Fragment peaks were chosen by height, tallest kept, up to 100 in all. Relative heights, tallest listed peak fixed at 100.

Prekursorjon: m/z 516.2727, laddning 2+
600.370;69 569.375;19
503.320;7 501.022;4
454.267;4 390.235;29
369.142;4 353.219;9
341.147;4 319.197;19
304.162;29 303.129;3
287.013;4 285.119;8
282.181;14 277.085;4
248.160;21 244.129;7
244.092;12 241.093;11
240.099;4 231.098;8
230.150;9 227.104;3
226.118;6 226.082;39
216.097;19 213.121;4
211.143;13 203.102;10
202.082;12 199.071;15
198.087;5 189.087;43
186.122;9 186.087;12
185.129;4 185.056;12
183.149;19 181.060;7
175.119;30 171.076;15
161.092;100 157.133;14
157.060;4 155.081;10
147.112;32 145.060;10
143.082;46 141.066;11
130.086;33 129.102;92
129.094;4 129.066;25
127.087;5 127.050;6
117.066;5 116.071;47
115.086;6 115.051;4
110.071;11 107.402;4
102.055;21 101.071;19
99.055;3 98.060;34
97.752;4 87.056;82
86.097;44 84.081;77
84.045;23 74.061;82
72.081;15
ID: TSNEPIAATK
Posterior probability: 99%
Chemical formula: C43H74N12O17
Calculated monoisotopic mass: 1030.5295 Da
Mass error: +1.3 ppm
Share of listed intensity explained: 59%
Cleavages seen: 8 of 9
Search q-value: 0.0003
Source protein: Probable malate:quinone oxidoreductase (mqo, A0A0B6AR17)
Protein positions: 166-175
Taxon: Priestia megaterium
Residues whose order the peaks leave open: T1-S2
Peak assignments:
ion	m/z
a1	74.06
imm(E-H2O)	84.05
imm(K-NH3)	84.08
imm(L/I)	86.10
imm(N)	87.06
imm(E)	102.06
y1-H2O	129.10
y1-NH3	130.09
y1	147.11
a2	161.09
b2-H2O	171.08
b2	189.09
int(AAT-H2O)	226.12
y2-H2O	230.15
int(AAT)	244.13
y2	248.16
int(PIA)	282.18
b3-H2O	285.12
b3	303.13
y3	319.20
int(NEP)	341.15
int(PIAA)	353.22
y4	390.24
int(PIAAT)	454.27
y5	503.32
y6	600.37

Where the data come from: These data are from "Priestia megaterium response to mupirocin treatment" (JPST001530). The sample was obtained from Priestia megaterium NBRC 15308 = ATCC 14581. Sample conditions: strain: NBRC 15308 (ATCC 14581). Protein digestion was performed with trypsin. Which instrument? Q Exactive.